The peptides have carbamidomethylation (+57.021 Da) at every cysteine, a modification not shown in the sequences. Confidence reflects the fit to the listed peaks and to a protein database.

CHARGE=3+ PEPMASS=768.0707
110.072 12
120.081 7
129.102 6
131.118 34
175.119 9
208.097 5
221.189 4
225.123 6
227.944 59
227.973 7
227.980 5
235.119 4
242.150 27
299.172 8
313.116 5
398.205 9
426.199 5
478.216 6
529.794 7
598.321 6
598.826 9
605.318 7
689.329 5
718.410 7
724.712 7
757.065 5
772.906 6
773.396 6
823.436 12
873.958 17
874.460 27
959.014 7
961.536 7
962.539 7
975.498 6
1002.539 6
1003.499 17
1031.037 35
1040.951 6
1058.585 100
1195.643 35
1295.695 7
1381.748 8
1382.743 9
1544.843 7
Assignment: LQGSGITTYSVHPGSVISELTR (almost certain)
Modifications: none
Molecular formula: C100H164N28O34
Mass error: -2.7 ppm
Share of listed intensity explained: 64%
Backbone bonds with an ion: 13 of 21
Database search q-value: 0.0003
Measured neutral mass: 2301.190 Da
Peaks accounted for: [(1058.59, "y10"), (1195.64, "y11"), (1031.04, "y20 2+"), (242.15, "b2"), (874.46, "y16 2+ isotope"), (873.96, "y16 2+"), (110.07, "H immonium"), (823.44, "y15 2+"), (1382.74, "y13 isotope"), (175.12, "y1"), (598.83, "y11 2+ isotope"), (299.17, "b3"), (1381.75, "y13"), (529.79, "y10 2+"), (718.41, "y6"), (962.54, "y9 isotope"), (959.01, "y18 2+"), (961.54, "y9"), (605.32, "y5"), (772.91, "y14 2+"), (598.32, "y11 2+"), (225.12, "b2-NH3"), (1002.54, "y19 2+"), (426.20, "b5-NH3"), (235.12, "internal HP")]

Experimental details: Species listed for the study: Mus musculus and Heterocephalus glaber. The study asks how naked mole-rat hearts handle glycogen under anoxia and whether amylase protein is present in naked mole-rat and mouse organs. Heart, liver and brain homogenates from both species were separated by SDS-PAGE, and bands in the expected amylase size ranges were excised and analysed by proteomics to verify amylase. Digestion enzyme: trypsin. Instrument and fragmentation method: Orbitrap Exploris 480, HCD.